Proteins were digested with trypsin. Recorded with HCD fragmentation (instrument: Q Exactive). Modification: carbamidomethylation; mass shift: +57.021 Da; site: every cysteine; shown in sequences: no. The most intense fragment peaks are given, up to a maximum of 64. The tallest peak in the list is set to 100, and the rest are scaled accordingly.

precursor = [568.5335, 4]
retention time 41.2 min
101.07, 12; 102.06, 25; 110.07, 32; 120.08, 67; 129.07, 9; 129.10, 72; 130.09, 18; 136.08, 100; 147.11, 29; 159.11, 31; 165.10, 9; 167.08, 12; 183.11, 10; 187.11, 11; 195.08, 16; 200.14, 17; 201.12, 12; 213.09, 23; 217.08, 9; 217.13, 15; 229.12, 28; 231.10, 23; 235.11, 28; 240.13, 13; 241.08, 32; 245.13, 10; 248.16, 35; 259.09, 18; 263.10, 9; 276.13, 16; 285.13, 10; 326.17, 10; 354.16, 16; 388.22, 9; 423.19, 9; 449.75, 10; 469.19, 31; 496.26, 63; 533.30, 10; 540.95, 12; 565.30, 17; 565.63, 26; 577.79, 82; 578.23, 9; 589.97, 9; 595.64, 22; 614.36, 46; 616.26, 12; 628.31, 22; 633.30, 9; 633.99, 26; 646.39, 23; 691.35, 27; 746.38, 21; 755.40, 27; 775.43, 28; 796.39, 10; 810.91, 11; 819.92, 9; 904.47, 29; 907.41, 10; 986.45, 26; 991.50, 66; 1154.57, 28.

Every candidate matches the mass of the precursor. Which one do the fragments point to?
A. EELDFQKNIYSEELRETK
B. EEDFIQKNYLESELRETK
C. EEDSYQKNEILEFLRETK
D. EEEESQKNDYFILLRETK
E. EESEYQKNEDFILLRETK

Option A, EELDFQKNIYSEELRETK. Tally of matched b and y ions: 16 for A, 11 for B, 5 for C, 5 for D and 5 for E.

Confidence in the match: secure
Fragment ions:
Imm-Q	101.07
a1+	102.06
Imm-F	120.08
y1-H2O+	129.10
y1-NH3+	130.09
Imm-Y	136.08
y1+	147.11
LD-CO internal	201.12
SE internal	217.08
LD internal	229.12
a2+	231.10
DF-CO internal	235.11
b2-H2O+	241.08
y2+	248.16
b2+	259.09
DF internal	263.10
FQ internal	276.13
b3-H2O+	354.16
y6++	388.22
b4-H2O+	469.19
y8++	496.26
y4+	533.30
y9++	577.79
y14+++	595.64
b5-H2O+	616.26
y15+++	633.99
y5+	646.39
y11++	691.35
y12++	755.40
y6+	775.43
y13-NH3++	810.91
y7+	904.47
b8-H2O+	986.45
y8+	991.50
y9+	1154.57